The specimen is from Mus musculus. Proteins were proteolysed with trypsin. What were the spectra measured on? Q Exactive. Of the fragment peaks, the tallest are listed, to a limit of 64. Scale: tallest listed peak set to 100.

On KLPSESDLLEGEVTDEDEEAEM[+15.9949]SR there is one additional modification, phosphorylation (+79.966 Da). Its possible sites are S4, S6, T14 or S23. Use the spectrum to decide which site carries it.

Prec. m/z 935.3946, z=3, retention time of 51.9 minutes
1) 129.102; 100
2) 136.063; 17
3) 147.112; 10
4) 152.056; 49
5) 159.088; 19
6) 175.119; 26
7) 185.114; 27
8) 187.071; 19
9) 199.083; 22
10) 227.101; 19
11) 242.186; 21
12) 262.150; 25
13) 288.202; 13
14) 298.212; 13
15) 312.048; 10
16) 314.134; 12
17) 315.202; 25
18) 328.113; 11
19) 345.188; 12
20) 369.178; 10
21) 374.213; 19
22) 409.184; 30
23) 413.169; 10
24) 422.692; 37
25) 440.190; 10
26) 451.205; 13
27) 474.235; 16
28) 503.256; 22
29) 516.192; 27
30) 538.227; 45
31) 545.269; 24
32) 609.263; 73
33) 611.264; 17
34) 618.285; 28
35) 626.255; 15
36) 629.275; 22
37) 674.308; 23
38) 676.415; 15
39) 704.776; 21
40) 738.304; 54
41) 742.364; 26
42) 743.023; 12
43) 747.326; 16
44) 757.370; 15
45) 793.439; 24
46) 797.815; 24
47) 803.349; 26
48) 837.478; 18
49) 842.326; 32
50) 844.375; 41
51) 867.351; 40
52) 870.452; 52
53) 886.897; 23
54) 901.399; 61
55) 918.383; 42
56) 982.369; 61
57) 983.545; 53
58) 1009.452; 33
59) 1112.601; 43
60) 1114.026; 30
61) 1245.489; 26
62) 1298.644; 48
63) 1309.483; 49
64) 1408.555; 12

T14 accounts for b8 at 870.452, b9 at 983.545 and b12 at 1298.644, which S6 cannot do. Judged by y5 at 609.263, y6 at 738.304 and y8 at 982.369, the fit is to T14 and not to S23. Placement on T14 fits b8 at 870.452, b9 at 983.545 and b12 at 1298.644; placement on S4 does not. The modification sits at T14, so the peptide is KLPSESDLLEGEVT[+79.9663]DEDEEAEM[+15.9949]SR.

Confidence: very strong
Fragment assignments: {"175.119": "y1 +R", "262.150": "y2 +S", "409.184": "y3 +M[+15.9949]", "538.227": "y4 +E", "609.263": "y5 +A", "738.304": "y6 +E", "867.351": "y7 +E", "982.369": "y8 +D", "242.186": "b2 +KL", "757.370": "b7", "870.452": "b8 +L", "983.545": "b9 +L", "1298.644": "b12 +EGE", "345.188": "y3-CH4SO", "545.269": "y5-CH4SO", "674.308": "y6-CH4SO", "803.349": "y7-CH4SO", "1309.483": "y11-H3PO4", "1408.555": "y12-H3PO4", "704.776": "y12-H3PO4++", "797.815": "y14-H3PO4++", "314.134": "int(PSE)", "516.192": "int(PSESD)", "629.275": "int(PSESDL)"}